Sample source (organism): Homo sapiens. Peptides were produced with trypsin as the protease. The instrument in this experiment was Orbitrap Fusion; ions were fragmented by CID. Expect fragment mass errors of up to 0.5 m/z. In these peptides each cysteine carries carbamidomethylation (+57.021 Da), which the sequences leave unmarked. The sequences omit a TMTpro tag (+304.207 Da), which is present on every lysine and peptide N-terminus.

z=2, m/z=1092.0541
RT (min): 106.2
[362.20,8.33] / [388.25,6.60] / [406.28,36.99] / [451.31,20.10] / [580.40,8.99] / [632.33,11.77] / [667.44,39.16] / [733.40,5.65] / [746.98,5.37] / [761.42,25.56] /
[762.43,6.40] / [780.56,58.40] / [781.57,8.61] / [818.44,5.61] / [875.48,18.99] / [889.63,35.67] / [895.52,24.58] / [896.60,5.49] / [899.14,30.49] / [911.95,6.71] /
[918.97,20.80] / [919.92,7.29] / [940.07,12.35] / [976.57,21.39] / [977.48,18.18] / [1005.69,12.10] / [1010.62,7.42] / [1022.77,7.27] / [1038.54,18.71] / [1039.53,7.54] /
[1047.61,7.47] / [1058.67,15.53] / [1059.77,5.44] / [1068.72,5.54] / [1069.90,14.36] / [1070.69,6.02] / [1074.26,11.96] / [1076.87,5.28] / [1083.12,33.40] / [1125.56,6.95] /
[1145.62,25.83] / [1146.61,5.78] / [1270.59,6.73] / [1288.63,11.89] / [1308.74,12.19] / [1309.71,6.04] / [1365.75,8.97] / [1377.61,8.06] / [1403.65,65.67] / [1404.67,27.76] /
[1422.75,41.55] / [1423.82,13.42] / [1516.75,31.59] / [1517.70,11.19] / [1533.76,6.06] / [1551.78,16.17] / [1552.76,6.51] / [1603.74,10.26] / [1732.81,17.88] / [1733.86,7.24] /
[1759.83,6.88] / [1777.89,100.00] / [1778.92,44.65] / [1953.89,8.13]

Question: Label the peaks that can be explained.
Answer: 406.28 -> b1+, 451.31 -> y1+, 580.40 -> y2+, 632.33 -> b3+, 667.44 -> y3+, 733.40 -> a4+, 761.42 -> b4+, 780.56 -> y4+, 781.57 -> y4+ iso1, 818.44 -> b5+, 875.48 -> b6+, 889.63 -> y13++, 895.52 -> y5+, 896.60 -> y5+ iso1, 1010.62 -> a7+, 1038.54 -> b7+, 1039.53 -> b7+ iso1, 1058.67 -> y6+, 1059.77 -> y6+ iso1, 1083.12 -> prec-H2O++, 1125.56 -> b8+, 1145.62 -> y7+, 1146.61 -> y7+ iso1, 1270.59 -> b9-H2O+, 1288.63 -> b9+, 1308.74 -> y8+, 1309.71 -> y8+ iso1, 1365.75 -> y9+, 1403.65 -> b10+, 1404.67 -> b10+ iso1, 1422.75 -> y10+, 1423.82 -> y10+ iso1, 1516.75 -> b11+, 1517.70 -> b11+ iso1, 1533.76 -> y11-H2O+, 1551.78 -> y11+, 1552.76 -> y11+ iso1, 1603.74 -> b12+, 1732.81 -> b13+, 1733.86 -> b13+ iso1, 1759.83 -> y13-H2O+, 1777.89 -> y13+, 1778.92 -> y13+ iso1

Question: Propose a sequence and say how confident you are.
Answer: TPEEGGYSYDISEK
Conf.: 0.99

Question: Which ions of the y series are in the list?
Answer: y1, y2, y3, y4, y5, y6, y7, y8, y9, y10, y11 and y13.

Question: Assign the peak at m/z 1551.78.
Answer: m/z 1551.78 represents y11+, namely the last 11 residues (EGGYSYDISEK), charge 1+.